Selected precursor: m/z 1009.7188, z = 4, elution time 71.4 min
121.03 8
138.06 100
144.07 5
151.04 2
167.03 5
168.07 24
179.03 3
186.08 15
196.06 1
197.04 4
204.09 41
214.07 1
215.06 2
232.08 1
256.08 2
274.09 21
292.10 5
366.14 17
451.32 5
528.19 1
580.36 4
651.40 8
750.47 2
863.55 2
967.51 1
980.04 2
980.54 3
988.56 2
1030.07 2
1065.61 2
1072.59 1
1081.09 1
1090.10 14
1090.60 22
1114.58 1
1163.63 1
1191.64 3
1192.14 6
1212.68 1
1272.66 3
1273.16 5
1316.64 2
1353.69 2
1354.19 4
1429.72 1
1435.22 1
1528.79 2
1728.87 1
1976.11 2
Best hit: [TMTpro]-NMTLFSDLVAEK[TMTpro] carrying about 2060 Da of N-glycan of unsettled composition 90%
Labelled peaks:
ion	m/z
ox HexNAc fragment	138.06
ox HexNAc fragment	144.07
ox HexNAc-2H2O	168.07
ox HexNAc-H2O	186.08
ox HexNAc	204.09
ox NeuAc-H2O	274.09
ox NeuAc	292.10
ox HexHexNAc	366.14
y1	451.32
ox Hex2HexNAc	528.19
y2	580.36
y3	651.40
y4	750.47
y5	863.55
Y0^2	988.56
y7	1065.61
Y1^2	1090.10
Y1^2 isotope	1090.60
Y2^2	1191.64
Y2^2 isotope	1192.14
y8	1212.68
Y3^2	1272.66
Y3^2 isotope	1273.16
Y4^2	1353.69
Y4^2 isotope	1354.19
Y0	1976.11

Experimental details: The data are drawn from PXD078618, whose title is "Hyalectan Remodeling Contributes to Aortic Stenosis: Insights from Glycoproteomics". Origin (species): Homo sapiens. Recorded for this sample: material: aortic valve leaflet; extract: guanidine HCl extract, glycopeptide enriched (HILIC-Z); multiplexed groups: control valve, noncalcified and calcified regions of diseased valve, pooled reference. Cleaved with trypsin. Setup: Orbitrap Ascend, HCD.